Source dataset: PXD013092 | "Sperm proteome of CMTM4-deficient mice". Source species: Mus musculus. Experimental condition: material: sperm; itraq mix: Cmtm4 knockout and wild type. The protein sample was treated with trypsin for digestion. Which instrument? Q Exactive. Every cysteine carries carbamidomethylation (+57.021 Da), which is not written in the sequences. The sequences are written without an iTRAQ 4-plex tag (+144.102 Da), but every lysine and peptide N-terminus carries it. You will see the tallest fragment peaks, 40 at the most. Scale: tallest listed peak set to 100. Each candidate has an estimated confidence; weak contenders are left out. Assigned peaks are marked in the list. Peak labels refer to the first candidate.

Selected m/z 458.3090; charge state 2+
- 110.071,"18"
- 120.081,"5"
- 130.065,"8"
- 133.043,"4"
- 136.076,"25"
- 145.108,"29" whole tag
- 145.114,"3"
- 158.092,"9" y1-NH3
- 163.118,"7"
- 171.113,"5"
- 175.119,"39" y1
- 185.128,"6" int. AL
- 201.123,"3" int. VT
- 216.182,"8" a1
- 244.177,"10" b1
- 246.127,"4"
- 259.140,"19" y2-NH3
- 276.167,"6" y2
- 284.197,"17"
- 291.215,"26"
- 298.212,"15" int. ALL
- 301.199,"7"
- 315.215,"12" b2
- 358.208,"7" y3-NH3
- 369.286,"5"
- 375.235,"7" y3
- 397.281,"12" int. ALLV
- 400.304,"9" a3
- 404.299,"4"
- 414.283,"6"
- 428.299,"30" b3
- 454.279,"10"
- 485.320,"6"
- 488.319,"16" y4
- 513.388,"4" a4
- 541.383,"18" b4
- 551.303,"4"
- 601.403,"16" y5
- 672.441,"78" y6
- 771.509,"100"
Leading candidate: VALLVTR
P(correct): 99%
Modified residues: only the fixed ones
Molecular formula: C39[13C]3H78N11[15N]O10
Precursor mass error: -0.0 ppm
Share of listed intensity explained: 58%
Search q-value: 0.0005
Source protein: 5-oxoprolinase (Oplah, Q8K010)
Taxon: Mus musculus
Order not fixed by the main ion series: none